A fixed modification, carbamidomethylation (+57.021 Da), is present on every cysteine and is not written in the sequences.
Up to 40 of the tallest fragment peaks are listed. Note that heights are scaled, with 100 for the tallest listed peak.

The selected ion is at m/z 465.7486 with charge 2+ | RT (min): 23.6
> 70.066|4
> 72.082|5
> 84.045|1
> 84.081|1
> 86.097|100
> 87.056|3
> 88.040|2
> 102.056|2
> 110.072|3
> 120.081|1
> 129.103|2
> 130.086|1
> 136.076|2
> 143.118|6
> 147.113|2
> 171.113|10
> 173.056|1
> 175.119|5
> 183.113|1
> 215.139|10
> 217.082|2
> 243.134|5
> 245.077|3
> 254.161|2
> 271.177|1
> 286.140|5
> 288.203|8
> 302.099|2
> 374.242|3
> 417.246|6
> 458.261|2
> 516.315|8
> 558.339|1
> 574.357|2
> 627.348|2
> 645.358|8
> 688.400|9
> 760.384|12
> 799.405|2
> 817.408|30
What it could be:
1. LGDEVEIR 99%
Elemental formula: C39H67N11O15
Monoisotopic mass: 929.4818 Da
Explained intensity: 85%
Bonds covered: 7 of 7
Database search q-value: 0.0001
Species: Photorhabdus laumondii
Interpreted peaks: 175.119: y1 +R, 288.203: y2 +I, 417.246: y3 +E, 516.315: y4 +V, 645.358: y5 +E, 760.384: y6 +D, 817.408: y7 +G, 171.113: b2 +LG, 286.140: b3 +D, 271.177: y2-NH3, 627.348: y5-H2O, 143.118: a2, 173.056: internal GD, 215.139: internal EI-CO, 217.082: internal DE-CO, 243.134: internal EI, 245.077: internal DE, 302.099: internal GDE, 72.082: immonium V, 84.045: immonium E-H2O, 86.097: immonium L/I, 88.040: immonium D, 102.056: immonium E

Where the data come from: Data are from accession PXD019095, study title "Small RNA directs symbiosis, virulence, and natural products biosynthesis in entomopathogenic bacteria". The sample material stems from Photorhabdus laumondii. The proteins were cleaved with trypsin. These spectra were measured on Q Exactive.